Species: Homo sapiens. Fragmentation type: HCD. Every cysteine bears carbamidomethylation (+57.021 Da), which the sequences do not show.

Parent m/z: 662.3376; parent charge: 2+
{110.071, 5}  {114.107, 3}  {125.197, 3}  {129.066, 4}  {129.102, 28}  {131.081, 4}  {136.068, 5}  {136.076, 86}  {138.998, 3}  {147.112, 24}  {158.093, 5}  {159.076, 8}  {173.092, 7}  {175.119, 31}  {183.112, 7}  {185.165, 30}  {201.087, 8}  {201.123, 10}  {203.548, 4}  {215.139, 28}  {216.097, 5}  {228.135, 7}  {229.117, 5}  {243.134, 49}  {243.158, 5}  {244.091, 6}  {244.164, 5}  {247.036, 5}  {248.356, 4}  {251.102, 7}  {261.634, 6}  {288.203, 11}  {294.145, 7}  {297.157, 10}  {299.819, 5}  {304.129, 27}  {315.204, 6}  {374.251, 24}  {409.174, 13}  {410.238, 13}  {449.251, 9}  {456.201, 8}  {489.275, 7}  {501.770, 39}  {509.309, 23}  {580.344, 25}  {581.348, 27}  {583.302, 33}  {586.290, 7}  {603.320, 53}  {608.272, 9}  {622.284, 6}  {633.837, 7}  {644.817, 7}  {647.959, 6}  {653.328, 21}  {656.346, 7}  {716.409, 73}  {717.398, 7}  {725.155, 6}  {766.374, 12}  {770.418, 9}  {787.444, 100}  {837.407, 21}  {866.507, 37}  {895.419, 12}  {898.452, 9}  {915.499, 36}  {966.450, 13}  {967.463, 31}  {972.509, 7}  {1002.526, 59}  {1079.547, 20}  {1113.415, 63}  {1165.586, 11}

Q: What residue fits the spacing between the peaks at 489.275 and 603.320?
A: A residue mass of 114.043, that of asparagine (N), matches the observed gap of 114.045.

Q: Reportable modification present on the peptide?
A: No, nothing to report.

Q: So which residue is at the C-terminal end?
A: Arginine, R.

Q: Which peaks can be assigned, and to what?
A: 175.119 = y1+ +R; 374.251 = y3+ +AK; 489.275 = y4+ +D; 603.320 = y5+ +N; 716.409 = y6+ +L; 787.444 = y7+ +A; 915.499 = y8+ +Q; 1002.526 = y9+ +S; 501.770 = y9++; 1165.586 = y10+ +Y; 583.302 = y10++; 159.076 = b2+ +GT; 409.174 = b4+ +YS; 608.272 = b6+ +QA; 158.093 = y1-NH3+; 586.290 = y5-NH3+; 770.418 = y7-NH3+; 449.251 = y8-H2O++; 304.129 = b3-H2O+; 131.081 = a2+; 294.145 = a3+; 653.328 = prec-H2O++; 216.097 = int(SQ); 228.135 = int(LN); 251.102 = int(YS); 136.076 = imm. Y

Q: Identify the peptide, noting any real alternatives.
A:
* GTYSQALNDAKR - firm, 99%

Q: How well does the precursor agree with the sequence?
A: The error is +2.1 ppm, given a calculated m/z of 662.3362.

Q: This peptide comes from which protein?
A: FAS-associated factor 2 (FAF2, Q96CS3), residues 157 to 168.

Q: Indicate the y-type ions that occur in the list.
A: y1, y3, y4, y5, y6, y7, y8, y9 and y10.